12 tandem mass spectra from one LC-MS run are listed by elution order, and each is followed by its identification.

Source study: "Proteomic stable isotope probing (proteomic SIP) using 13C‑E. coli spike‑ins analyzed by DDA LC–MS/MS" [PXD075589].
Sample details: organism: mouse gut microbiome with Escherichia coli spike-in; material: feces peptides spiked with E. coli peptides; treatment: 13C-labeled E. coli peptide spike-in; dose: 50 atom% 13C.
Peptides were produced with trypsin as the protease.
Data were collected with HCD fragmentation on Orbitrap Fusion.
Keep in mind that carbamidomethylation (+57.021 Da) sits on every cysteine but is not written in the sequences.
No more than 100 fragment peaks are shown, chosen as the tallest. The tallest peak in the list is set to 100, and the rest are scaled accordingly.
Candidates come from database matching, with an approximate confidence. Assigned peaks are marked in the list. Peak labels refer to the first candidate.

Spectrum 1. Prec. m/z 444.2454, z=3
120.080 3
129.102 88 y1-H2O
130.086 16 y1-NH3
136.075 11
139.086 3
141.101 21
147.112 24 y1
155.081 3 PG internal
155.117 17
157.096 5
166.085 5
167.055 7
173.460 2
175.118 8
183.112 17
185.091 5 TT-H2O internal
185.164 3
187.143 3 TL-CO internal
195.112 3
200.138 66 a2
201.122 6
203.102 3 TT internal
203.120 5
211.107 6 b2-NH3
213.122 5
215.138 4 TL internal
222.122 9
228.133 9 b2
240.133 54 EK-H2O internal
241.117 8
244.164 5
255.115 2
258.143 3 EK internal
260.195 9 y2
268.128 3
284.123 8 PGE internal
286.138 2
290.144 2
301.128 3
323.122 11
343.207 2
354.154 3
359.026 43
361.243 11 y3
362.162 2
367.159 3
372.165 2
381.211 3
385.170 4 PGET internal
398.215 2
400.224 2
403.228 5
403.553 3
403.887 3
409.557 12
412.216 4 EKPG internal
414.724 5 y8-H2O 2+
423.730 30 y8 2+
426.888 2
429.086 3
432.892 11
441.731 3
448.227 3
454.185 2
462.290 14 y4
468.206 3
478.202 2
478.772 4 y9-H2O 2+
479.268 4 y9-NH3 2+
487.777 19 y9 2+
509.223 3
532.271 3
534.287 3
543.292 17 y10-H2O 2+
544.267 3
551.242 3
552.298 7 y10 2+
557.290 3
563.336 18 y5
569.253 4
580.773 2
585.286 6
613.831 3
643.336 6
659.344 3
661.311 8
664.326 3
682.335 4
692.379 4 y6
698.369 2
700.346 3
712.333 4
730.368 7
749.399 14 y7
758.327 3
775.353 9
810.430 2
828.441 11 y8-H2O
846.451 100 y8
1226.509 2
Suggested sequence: NIEKPGETTTLK
Probability correct: 99%

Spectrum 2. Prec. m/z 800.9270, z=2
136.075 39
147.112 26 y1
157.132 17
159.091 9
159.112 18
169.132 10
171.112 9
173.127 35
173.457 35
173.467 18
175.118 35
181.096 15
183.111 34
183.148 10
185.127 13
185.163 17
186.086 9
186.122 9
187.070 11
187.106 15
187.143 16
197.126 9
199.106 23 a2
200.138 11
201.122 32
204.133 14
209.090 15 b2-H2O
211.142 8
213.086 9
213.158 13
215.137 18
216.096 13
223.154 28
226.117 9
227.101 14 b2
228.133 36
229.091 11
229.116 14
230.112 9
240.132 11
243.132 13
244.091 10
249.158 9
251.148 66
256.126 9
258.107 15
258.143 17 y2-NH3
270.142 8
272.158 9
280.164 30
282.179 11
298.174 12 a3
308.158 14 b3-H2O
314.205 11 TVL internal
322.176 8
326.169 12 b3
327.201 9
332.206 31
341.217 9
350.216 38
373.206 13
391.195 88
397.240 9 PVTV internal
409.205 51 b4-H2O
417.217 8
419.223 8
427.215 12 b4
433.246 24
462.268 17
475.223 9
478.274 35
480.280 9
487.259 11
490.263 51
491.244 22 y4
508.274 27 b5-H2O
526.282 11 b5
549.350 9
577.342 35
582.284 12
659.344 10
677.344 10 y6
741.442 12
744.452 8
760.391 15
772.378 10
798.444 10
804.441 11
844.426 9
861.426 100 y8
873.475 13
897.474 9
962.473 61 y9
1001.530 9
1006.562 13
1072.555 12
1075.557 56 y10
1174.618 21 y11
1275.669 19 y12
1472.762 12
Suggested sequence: EPVTVLTPSSVSEQK
Probability correct: 99%

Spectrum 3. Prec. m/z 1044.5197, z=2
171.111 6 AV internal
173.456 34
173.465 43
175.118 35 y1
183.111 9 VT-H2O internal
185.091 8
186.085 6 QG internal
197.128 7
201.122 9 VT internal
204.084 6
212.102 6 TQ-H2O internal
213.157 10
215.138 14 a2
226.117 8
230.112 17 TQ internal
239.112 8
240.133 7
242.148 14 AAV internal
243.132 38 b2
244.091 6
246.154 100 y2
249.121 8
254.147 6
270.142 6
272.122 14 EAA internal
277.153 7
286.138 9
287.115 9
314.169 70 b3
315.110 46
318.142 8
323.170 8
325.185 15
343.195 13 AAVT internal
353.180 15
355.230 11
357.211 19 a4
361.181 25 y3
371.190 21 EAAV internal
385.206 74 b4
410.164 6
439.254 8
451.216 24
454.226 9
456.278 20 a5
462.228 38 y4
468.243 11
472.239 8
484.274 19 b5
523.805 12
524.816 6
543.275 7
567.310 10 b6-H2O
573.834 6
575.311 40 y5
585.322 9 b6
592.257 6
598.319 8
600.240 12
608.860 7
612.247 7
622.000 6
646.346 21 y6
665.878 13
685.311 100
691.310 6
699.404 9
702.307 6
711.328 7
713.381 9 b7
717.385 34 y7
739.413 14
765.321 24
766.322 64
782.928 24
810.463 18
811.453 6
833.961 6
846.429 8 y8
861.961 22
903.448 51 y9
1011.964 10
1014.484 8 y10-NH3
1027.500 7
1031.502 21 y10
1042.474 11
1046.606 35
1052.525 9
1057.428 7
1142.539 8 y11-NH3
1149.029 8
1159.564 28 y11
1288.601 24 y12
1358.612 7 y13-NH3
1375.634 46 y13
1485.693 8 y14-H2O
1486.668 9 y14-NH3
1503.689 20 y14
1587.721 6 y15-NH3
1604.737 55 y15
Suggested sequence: LEAAVTQSEQQGEAALTDAR
Probability correct: 99%

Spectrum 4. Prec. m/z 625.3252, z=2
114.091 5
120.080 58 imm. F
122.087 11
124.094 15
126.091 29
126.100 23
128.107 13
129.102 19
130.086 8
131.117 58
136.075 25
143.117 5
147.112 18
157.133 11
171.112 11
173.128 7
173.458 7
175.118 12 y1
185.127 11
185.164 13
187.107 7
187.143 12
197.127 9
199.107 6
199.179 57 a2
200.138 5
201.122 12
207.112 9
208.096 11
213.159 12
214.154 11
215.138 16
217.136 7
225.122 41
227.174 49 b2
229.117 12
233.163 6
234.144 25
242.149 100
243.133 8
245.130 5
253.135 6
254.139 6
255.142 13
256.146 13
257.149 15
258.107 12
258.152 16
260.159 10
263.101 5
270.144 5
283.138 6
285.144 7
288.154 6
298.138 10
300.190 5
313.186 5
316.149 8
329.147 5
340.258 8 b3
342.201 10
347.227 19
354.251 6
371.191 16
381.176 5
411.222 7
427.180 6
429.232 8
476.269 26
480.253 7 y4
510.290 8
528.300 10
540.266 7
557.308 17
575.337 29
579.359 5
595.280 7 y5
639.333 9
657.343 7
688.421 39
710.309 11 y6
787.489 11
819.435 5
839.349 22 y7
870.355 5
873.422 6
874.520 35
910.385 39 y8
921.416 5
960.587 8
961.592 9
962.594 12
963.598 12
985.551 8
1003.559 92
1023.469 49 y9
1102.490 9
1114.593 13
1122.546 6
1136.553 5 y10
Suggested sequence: ILIAEDDFASR
Probability correct: 99%

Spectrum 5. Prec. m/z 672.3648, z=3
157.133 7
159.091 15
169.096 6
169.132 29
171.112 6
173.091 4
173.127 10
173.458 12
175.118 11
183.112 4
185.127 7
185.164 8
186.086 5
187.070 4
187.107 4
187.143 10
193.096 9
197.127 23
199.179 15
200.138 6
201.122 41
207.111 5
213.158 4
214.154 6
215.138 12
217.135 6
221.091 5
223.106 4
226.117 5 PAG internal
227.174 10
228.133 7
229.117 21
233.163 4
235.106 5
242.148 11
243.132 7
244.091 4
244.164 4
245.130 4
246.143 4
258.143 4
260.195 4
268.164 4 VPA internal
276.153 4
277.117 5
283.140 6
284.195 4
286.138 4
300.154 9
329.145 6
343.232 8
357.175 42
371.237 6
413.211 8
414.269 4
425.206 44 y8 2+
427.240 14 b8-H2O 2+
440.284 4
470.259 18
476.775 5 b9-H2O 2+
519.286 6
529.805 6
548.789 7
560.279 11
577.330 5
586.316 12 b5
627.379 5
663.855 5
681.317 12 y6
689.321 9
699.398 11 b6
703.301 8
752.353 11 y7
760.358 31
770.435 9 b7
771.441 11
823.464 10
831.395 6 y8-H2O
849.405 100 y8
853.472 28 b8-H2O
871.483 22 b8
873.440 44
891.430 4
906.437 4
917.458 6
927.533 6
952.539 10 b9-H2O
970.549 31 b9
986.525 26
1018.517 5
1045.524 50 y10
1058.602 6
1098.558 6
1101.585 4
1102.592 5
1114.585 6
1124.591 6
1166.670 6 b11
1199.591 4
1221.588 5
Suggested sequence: KTENLLATVPVPAGTNFDK
Probability correct: 90%
Apparently also in the isolation window: DLQILAEFHEK/2 at m/z 671.85, with b2 229.117, y2 276.153, b3 357.175, y3 413.211, b4 470.259, y4 560.279, y5 689.321, y6 760.358, y7 873.440, y8 986.525, y9 1114.585

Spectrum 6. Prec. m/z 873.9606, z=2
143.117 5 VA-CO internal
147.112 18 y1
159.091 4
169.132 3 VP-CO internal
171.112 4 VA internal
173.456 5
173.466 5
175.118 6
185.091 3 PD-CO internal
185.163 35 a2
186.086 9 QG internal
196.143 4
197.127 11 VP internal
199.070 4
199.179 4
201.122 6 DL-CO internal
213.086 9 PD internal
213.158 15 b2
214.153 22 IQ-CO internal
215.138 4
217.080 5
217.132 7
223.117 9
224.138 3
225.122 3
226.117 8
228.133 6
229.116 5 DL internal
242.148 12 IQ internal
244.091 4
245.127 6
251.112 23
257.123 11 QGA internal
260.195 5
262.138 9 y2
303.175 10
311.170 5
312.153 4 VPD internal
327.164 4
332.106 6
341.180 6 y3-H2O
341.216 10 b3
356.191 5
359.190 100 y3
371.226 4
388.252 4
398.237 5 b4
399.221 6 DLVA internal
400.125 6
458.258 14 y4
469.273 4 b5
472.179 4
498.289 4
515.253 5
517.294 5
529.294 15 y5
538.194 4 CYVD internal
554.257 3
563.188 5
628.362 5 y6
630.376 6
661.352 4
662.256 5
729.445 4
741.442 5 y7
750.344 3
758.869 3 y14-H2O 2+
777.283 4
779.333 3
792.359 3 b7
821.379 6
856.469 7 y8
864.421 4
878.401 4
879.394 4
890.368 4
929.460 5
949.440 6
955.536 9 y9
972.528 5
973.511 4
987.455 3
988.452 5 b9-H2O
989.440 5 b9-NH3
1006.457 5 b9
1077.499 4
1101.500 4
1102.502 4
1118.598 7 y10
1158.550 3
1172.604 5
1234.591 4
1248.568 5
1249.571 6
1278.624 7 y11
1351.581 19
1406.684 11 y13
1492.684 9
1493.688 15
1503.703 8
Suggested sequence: VIQGACYVDLVAVPDK
Probability correct: 99%

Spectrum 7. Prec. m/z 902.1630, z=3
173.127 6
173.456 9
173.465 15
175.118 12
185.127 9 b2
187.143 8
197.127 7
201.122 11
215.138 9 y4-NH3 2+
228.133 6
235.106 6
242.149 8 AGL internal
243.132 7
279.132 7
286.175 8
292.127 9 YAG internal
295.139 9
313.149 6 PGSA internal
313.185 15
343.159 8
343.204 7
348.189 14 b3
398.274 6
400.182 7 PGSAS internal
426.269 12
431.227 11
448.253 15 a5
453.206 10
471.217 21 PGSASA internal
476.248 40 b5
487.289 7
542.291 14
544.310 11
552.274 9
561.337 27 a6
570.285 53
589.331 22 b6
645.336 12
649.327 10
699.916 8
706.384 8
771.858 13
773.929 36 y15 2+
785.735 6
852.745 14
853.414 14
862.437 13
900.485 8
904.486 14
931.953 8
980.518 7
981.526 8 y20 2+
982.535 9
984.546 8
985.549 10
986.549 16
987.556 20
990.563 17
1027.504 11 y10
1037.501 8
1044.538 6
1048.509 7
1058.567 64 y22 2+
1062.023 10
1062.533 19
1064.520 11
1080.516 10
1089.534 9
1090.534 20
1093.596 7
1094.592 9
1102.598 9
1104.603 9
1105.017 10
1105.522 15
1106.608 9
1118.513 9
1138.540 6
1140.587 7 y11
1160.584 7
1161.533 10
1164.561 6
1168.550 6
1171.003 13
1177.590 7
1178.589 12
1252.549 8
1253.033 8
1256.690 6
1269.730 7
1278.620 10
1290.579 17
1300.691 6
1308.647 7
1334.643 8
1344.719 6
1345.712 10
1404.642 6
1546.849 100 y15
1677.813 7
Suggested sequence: ALYAGLPGSASAVPPIVLGHENSGVVTK
Probability correct: 90%

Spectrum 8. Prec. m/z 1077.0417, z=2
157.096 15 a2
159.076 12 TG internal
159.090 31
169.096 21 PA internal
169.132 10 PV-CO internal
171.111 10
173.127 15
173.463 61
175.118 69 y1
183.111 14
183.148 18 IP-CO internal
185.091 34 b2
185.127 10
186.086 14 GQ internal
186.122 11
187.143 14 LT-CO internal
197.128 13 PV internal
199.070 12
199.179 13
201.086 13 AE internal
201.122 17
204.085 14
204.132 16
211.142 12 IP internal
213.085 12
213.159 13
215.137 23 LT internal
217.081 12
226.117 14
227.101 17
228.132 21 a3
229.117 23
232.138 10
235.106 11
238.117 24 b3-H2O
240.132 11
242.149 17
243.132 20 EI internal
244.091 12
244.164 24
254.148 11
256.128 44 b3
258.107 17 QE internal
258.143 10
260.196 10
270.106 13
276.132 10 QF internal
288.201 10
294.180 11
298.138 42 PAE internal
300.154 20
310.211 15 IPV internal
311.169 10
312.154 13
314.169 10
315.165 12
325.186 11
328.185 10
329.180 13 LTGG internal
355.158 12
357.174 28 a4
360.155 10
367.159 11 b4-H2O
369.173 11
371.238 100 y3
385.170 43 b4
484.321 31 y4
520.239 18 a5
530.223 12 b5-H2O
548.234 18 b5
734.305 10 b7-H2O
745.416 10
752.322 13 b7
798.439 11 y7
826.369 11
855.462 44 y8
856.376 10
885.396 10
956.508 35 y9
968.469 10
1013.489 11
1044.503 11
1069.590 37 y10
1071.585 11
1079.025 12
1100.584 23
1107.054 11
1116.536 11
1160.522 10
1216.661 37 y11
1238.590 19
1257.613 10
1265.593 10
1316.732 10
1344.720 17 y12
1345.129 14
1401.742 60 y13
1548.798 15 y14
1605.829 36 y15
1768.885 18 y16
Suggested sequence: SPAEYGFGQFLTGGQEIPVR
Probability correct: 99%

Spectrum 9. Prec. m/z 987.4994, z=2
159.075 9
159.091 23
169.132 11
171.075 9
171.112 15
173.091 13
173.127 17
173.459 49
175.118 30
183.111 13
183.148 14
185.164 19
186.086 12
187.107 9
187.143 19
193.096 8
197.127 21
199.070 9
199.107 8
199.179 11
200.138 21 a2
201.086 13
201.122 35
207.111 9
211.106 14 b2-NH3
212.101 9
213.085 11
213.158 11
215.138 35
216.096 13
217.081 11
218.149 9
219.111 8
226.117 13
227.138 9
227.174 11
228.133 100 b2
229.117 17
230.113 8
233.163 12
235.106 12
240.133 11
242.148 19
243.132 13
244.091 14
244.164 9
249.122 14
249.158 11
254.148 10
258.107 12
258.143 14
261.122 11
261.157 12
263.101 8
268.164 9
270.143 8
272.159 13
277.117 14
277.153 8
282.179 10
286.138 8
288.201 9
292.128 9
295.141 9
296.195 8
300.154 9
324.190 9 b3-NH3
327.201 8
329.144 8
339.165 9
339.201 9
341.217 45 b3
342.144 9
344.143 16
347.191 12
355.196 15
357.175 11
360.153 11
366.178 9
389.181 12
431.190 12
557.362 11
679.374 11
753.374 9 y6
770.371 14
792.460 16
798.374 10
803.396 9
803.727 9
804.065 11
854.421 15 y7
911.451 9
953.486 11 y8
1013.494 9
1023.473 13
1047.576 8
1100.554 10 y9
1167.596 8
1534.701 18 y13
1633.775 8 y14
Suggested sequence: VQLVGDDFFVTNTDYLK
Probability correct: 90%

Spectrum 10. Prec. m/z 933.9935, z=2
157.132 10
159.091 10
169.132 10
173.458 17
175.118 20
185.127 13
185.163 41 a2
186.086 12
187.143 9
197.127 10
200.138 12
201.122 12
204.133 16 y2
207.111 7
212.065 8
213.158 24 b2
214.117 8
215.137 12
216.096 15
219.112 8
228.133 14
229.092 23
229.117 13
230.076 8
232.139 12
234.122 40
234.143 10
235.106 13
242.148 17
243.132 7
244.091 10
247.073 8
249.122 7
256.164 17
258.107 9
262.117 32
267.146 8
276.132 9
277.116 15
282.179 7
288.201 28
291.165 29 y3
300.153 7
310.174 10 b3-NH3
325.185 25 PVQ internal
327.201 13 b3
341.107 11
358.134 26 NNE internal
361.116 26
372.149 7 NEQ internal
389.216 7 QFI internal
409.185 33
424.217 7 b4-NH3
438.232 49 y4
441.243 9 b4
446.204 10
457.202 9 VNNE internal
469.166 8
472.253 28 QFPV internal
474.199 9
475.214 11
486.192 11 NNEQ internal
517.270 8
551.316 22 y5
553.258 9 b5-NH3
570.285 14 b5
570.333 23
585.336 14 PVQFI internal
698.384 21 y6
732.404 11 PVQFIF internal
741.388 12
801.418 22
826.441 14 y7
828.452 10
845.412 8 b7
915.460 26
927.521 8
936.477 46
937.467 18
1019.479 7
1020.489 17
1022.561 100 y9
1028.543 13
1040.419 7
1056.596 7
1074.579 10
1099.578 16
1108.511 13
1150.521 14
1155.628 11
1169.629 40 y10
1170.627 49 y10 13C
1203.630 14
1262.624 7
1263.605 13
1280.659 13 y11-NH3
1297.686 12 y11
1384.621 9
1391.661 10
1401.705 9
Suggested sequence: IVNNEQFPVQFIFSGK
Probability correct: 99%

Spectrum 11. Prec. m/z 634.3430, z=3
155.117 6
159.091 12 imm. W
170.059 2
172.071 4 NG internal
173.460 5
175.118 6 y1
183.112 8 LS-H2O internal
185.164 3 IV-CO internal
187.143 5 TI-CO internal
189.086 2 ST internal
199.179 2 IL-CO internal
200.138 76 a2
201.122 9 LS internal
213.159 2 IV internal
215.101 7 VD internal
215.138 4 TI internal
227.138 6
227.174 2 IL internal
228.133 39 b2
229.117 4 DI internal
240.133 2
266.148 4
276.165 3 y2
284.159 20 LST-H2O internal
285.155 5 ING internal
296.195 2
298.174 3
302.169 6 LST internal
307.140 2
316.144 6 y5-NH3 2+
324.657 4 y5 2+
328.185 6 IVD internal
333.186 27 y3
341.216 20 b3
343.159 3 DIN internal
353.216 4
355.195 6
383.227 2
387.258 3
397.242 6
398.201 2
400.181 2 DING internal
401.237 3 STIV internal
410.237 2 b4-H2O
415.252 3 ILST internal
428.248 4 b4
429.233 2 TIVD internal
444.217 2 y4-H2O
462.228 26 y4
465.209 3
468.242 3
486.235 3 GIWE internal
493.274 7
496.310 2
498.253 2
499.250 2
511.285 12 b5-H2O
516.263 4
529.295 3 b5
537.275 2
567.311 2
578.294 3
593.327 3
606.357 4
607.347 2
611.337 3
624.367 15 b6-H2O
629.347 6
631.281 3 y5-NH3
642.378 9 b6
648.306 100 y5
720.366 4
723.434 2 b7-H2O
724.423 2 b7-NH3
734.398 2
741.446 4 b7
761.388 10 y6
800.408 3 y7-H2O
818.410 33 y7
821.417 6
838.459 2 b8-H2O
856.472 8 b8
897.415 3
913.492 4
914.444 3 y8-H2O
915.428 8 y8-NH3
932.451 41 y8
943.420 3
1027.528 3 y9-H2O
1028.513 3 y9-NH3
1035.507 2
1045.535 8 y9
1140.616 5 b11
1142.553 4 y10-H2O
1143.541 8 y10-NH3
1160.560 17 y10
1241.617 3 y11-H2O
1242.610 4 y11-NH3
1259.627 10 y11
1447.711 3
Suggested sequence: NILSTIVDINGIWEGTR
Probability correct: 99%

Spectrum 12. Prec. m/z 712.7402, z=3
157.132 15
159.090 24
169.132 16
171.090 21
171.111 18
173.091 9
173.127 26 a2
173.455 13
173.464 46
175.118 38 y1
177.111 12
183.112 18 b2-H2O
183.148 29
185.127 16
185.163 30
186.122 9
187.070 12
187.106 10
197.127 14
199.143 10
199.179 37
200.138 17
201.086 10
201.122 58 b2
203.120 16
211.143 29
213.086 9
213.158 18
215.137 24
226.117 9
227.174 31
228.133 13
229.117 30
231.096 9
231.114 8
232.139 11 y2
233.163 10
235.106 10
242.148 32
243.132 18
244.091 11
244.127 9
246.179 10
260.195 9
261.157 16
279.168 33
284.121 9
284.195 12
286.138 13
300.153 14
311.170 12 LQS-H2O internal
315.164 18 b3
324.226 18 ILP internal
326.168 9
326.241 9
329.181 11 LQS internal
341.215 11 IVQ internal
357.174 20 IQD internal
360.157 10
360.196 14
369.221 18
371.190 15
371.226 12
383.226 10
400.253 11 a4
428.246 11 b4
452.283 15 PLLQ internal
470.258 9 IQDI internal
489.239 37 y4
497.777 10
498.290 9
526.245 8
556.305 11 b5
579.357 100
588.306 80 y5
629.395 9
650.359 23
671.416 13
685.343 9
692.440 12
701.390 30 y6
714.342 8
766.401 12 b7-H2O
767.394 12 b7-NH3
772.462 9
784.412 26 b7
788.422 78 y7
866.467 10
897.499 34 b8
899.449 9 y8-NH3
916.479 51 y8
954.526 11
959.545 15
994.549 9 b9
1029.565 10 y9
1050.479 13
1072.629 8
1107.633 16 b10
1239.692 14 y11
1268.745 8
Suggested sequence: ISNIQDILPLLQSIVQEGR
Probability correct: 98%